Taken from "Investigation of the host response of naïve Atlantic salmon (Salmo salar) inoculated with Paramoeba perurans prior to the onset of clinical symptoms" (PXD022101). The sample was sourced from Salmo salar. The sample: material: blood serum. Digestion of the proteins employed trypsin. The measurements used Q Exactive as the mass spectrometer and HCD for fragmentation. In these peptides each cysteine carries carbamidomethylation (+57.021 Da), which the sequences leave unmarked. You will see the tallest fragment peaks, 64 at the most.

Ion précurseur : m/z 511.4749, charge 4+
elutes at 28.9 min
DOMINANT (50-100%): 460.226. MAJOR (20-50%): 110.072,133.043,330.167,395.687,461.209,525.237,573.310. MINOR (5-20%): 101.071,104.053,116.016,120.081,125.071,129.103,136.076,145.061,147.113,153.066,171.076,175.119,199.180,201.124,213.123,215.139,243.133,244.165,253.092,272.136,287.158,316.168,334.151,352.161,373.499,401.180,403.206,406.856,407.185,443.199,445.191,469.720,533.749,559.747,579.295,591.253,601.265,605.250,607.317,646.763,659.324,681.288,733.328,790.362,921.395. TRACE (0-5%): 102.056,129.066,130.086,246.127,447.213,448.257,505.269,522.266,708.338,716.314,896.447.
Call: HDVLGHMMQCTCLGNNR (very strong)
Precursor error: +0.1 ppm | Share of listed intensity explained: 61% | Backbone bonds with an ion: 12 of 16 | From protein: Fibronectin (LOC106593628, A0ABM3D587) | Position in protein: 497-513 | Neutral mass: 2041.870 Da
Fragment matches:
- 101.071: Q immonium
- 104.053: M immonium
- 110.072: H immonium
- 133.043: C(cam) immonium
- 175.119: y1
- 253.092: b2
- 272.136: y2-NH3
- 287.158: y5^2
- 330.167: b6^2
- 334.151: b3-H2O
- 352.161: b3
- 395.687: b7^2
- 403.206: y3
- 443.199: y4-NH3
- 460.226: y4
- 461.209: b8^2
- 522.266: b5
- 525.237: b9^2
- 573.310: y5
- 605.250: b10^2
- 646.763: b11-H2O^2
- 659.324: b6
- 716.314: y6-NH3
- 790.362: b7
- 921.395: b8